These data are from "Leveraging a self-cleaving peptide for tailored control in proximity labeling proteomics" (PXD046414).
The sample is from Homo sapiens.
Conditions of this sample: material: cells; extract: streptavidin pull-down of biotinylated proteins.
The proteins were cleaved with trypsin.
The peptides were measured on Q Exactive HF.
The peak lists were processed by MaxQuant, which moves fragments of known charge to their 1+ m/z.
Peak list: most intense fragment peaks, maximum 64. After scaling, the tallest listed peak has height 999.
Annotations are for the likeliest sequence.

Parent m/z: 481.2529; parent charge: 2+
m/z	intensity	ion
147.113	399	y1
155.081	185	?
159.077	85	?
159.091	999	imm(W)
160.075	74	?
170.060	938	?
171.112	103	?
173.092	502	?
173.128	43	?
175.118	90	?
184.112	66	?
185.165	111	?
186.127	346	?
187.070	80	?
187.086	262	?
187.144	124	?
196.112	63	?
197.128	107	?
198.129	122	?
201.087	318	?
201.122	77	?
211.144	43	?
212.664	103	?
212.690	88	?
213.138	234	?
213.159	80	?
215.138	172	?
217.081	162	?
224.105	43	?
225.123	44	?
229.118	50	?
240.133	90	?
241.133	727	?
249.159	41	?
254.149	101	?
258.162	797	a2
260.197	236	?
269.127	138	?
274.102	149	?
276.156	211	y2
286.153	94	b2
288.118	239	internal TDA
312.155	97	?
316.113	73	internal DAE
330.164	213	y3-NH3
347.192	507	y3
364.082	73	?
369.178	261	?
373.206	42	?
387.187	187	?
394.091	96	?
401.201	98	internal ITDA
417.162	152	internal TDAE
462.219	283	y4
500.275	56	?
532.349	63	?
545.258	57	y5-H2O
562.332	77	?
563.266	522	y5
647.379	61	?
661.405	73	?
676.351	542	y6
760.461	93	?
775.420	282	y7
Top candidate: WVITDAEK
ID confidence: 0.99
Modifications: none
Chemical formula: C44H68N10O14
Precursor mass error: -0.4 ppm
Bonds covered: 7 of 7
Source protein: Nuclear receptor-interacting protein 1 (NRIP1, P48552)
Residues: 1044-1051
Neutral mass: 960.491 Da